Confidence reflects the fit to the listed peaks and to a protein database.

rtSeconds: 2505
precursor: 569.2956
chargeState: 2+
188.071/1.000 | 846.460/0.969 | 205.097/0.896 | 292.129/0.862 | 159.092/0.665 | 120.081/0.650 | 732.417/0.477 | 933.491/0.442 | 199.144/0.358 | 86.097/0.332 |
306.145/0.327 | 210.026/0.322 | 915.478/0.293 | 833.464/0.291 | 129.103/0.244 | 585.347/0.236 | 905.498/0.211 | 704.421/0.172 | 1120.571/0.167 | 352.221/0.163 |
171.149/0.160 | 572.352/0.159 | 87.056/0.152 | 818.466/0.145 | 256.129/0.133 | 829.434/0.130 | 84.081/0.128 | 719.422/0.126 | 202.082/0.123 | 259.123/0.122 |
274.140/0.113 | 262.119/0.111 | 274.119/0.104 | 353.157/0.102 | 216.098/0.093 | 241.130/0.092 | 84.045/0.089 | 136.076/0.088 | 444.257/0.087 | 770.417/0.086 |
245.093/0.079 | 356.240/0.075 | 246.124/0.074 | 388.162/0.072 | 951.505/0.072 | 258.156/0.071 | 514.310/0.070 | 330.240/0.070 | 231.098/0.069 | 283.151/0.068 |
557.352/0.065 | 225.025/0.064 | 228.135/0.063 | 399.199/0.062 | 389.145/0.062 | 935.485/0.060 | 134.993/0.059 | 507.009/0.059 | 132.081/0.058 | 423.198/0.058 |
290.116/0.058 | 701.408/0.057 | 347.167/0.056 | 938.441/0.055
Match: AKRASAFNSW
Estimated confidence: firm, 99%
Alternative assignments: none in contention
Elemental formula: C51H76N16O14; Precursor error: +3.5 ppm; Bonds covered: 7 of 9; From protein: Spectrin alpha chain (GEV33_009626, A0A8J6HEM6); Protein positions: 2045-2054; Observed mass: 1136.577 Da
Peak assignments: 846.460 b8 | 205.097 y1 | 292.129 y2 | 159.092 W immonium | 120.081 F immonium | 732.417 b7 | 933.491 b9 | 306.145 int(SAF) | 915.478 b9-H2O | 585.347 b6 | 905.498 a9 | 704.421 a7 | 87.056 N immonium | 818.466 a8 | 829.434 b8-NH3 | 84.081 K-NH3 immonium | 202.082 int(NS) | 262.119 int(FN) | 274.119 y2-H2O | 356.240 b3 | 388.162 y3-H2O | 514.310 b5 | 557.352 a6 | 389.145 y3-NH3 | 938.441 y8

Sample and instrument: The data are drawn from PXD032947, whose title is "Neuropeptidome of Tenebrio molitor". The analysed material came from Tenebrio molitor. Peptidomic survey of neuropeptides, neuropeptide-like peptides and protein hormones in the central nervous system of the mealworm beetle, combining transcriptome-based precursor prediction with mass spectrometry. This deposited run is a nanoLC-MS/MS analysis of a nervous tissue extract for peptide identification, without experimental groups. Undigested sample; no protease applied. MS used: Q Exactive.